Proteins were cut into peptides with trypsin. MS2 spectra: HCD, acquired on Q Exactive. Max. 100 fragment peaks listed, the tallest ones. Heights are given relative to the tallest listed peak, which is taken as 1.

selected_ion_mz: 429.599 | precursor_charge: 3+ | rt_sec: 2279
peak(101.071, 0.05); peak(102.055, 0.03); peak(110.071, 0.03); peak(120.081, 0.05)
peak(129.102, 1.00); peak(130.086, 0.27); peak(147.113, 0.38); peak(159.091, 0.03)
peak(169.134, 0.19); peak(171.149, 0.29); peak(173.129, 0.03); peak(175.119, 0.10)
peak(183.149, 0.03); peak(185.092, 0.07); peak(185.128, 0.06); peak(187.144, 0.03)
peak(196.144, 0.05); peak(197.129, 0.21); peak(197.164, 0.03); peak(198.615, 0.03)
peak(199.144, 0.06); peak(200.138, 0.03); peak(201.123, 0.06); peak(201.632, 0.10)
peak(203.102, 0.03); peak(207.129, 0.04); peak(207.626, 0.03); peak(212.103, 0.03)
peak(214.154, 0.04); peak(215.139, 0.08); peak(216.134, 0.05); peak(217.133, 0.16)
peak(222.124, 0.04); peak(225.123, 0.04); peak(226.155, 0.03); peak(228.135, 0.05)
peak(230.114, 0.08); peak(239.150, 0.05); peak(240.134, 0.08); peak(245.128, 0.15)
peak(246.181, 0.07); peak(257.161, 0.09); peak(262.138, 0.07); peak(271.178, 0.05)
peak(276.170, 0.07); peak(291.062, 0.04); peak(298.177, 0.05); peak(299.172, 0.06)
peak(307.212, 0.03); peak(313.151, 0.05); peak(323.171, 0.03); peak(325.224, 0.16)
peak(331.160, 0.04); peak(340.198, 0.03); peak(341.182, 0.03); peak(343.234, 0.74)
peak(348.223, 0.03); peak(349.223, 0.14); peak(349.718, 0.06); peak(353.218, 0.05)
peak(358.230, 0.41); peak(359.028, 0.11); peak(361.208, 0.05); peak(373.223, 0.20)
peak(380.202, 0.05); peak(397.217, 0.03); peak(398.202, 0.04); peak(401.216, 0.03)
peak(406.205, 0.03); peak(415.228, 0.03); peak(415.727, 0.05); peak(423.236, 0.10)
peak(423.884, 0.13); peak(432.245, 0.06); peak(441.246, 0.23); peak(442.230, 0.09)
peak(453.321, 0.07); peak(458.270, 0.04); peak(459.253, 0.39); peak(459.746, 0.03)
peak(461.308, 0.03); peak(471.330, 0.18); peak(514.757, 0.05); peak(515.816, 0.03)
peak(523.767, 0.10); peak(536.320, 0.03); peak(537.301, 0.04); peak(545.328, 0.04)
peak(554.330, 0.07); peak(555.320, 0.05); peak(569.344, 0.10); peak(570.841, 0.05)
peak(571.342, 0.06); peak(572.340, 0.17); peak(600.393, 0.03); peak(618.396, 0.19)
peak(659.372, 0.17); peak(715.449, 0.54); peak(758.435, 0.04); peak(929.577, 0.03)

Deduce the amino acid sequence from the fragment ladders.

With a charge of 3+, the precursor at m/z 429.599 amounts to 1285.775 Da as a neutral molecule.

The y-ion series, read from the C-terminus, with a start of 19.018 (water plus a proton):
y1 147.113: +128.095 = K
y2 246.181: +99.068 = V
y3 343.234: +97.053 = P
y4 471.330: +128.096 = K
y5 618.396: +147.066 = F
y6 715.449: +97.053 = P
y8 929.577: +214.128 = a gap (could be L/I + T, in either order)
From: last y ion; to: whole peptide (MH+); difference: 357.21 = residues left unassigned

b series, read from the N-terminus, starting from a proton (1.007):
b2 257.161: +256.154 = a gap (could be K + Q, in either order)
b4 459.253: +202.092 = a gap (could be A + M, or T + T, in either order)
b5 572.340: +113.087 = L/I

From b 257.161, y 929.577 and the neutral mass: 101.05 = T
From b 459.253, y 929.577 and the neutral mass: 101.04 = T

Sequence with mass gaps: [gap 256.154]TTLPFKPVK. Each L may be isoleucine.

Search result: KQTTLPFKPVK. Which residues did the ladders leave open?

KQ weighs 256.154, for the gap of 256.154.
The whole peptide comes to 1285.776 Da, against 1285.775 measured.

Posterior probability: 99%
Ions assigned:
| m/z | ion |
|---|---|
| 101.071 | imm(Q) |
| 120.081 | imm(F) |
| 129.102 | y1-H2O |
| 130.086 | y1-NH3 |
| 147.113 | y1 |
| 169.134 | int(PV-CO) |
| 185.092 | int(TT-H2O) |
| 187.144 | int(TL-CO) |
| 197.129 | int(PV) |
| 203.102 | int(TT) |
| 212.103 | int(QT-H2O) |
| 215.139 | int(TL) |
| 217.133 | int(PF-CO) |
| 226.155 | int(KP) |
| 230.114 | int(QT) |
| 239.150 | b2-H2O |
| 240.134 | b2-NH3 |
| 245.128 | int(PF) |
| 246.181 | y2 |
| 257.161 | b2 |
| 276.170 | int(FK) |
| 313.151 | int(QTT-H2O) |
| 325.224 | y3-H2O |
| 331.160 | int(QTT) |
| 340.198 | b3-H2O |
| 341.182 | b3-NH3 |
| 343.234 | y3 |
| 349.718 | y6-NH3²⁺ |
| 358.230 | y6²⁺ |
| 373.223 | int(PFK) |
| 441.246 | b4-H2O |
| 442.230 | b4-NH3 |
| 459.253 | b4 |
| 471.330 | y4 |
| 515.816 | y9²⁺ |
| 554.330 | b5-H2O |
| 569.344 | int(PFKPV) |
| 570.841 | b10²⁺ |
| 571.342 | b10²⁺ isotope |
| 572.340 | b5 |
| 618.396 | y5 |
| 715.449 | y6 |
| 929.577 | y8 |